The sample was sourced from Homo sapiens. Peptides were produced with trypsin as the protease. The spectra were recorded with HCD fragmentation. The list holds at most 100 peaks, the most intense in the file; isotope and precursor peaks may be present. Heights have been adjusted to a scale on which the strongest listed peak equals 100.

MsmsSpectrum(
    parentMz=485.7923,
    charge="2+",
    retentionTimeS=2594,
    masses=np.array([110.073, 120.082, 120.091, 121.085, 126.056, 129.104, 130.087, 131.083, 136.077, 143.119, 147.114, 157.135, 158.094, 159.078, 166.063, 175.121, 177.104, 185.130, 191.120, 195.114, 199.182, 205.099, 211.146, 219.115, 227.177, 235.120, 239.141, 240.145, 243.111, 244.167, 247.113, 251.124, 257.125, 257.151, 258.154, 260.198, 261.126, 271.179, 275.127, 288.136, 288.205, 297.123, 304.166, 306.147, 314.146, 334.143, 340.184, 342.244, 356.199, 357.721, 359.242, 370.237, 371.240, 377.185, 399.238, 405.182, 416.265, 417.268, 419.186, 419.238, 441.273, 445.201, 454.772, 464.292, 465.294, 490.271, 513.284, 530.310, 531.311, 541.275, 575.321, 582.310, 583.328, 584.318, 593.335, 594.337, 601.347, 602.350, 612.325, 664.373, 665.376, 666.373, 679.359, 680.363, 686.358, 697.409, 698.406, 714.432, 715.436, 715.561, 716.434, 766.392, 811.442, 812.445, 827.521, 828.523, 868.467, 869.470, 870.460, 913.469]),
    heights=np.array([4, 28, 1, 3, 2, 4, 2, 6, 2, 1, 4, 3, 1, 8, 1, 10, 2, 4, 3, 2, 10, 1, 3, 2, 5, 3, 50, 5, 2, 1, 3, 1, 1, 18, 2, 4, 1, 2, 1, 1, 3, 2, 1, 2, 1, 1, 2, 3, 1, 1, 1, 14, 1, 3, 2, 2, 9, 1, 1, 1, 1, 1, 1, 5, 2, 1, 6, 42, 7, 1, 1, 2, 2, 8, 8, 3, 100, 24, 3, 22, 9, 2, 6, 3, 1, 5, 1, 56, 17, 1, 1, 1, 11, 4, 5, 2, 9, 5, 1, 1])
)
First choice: [+42.0106]-TILANGALR
ID confidence: 0.99
Theoretical neutral mass: 969.5607 Da
Organism: Homo sapiens
Explained peaks:
| m/z | ion |
|---|---|
| 157.135 | int(LA-CO) |
| 158.094 | y1-NH3 |
| 175.121 | y1 |
| 185.130 | int(LA) |
| 199.182 | int(IL-CO) |
| 227.177 | int(IL) |
| 239.141 | b2-H2O |
| 240.145 | b2-H2O+i |
| 243.111 | int(ANG) |
| 257.151 | b2 |
| 258.154 | b2+i |
| 271.179 | y2-NH3 |
| 288.205 | y2 |
| 314.146 | int(ANGA) |
| 342.244 | a3 |
| 356.199 | int(LANG) |
| 357.721 | y7(2+) |
| 359.242 | y3 |
| 370.237 | b3 |
| 371.240 | b3+i |
| 399.238 | y4-NH3 |
| 416.265 | y4 |
| 417.268 | y4+i |
| 441.273 | b4 |
| 513.284 | y5-NH3 |
| 530.310 | y5 |
| 531.311 | y5+i |
| 584.318 | y6-NH3 |
| 601.347 | y6 |
| 602.350 | y6+i |
| 697.409 | y7-NH3 |
| 714.432 | y7 |
| 715.436 | y7+i |
| 716.434 | y7+2i |
| 827.521 | y8 |
| 828.523 | y8+i |